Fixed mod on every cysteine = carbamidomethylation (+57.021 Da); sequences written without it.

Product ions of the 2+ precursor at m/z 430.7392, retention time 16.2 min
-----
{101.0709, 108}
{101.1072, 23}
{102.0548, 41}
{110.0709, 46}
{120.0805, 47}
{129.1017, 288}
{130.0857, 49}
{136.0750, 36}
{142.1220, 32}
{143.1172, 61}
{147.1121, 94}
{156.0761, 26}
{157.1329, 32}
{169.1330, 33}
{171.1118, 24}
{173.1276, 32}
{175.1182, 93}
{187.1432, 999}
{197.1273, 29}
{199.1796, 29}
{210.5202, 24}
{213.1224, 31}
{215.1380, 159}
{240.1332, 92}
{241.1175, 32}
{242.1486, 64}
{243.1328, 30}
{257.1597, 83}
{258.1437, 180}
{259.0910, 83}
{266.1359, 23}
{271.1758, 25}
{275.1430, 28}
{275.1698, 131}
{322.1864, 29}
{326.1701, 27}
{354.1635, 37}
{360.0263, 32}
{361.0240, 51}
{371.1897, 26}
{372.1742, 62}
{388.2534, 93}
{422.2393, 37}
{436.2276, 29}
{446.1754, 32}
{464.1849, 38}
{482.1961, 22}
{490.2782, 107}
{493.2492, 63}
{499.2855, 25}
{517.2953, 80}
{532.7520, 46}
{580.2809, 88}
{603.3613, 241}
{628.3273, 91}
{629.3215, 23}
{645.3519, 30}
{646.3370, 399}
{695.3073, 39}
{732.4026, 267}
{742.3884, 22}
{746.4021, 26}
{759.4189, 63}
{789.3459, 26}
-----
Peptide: TLEEIQK
Confidence in the match: 80%
Also possible: TIEELQK (15%)
Leucine and isoleucine cannot be told apart here.
Neutral mass: 859.464 Da
Fragment annotation for the first candidate: 147.1121 (y1 +K); 275.1698 (y2 +Q); 388.2534 (y3 +I); 517.2953 (y4 +E); 646.3370 (y5 +E); 759.4189 (y6 +L); 215.1380 (b2 +TL); 129.1017 (y1-18); 130.0857 (y1-17); 257.1597 (y2-18); 258.1437 (y2-17); 499.2855 (y4-18); 628.3273 (y5-18); 742.3884 (y6-17); 197.1273 (b2-18); 326.1701 (b3-18); 187.1432 (a2); 242.1486 (int IQ); 243.1328 (int LE); 259.0910 (int EE); 354.1635 (int LEE-18); 371.1897 (int EIQ); 372.1742 (int LEE); 101.0709 (immonium Q); 101.1072 (immonium K); 102.0548 (immonium E)
Likely co-fragmented peptide: EGHGTIDSGNFR (3+, m/z 430.53): 175.1182 (y1); 322.1864 (y2); 436.2276 (y3); 482.1961 (b5); 493.2492 (y4); 580.2809 (y5); 695.3073 (y6)

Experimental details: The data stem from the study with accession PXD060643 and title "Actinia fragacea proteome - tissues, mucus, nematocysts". Sampled organism(s): Actinia fragacea. The proteins had been digested by trypsin. Acquisition: HCD on Q Exactive HF.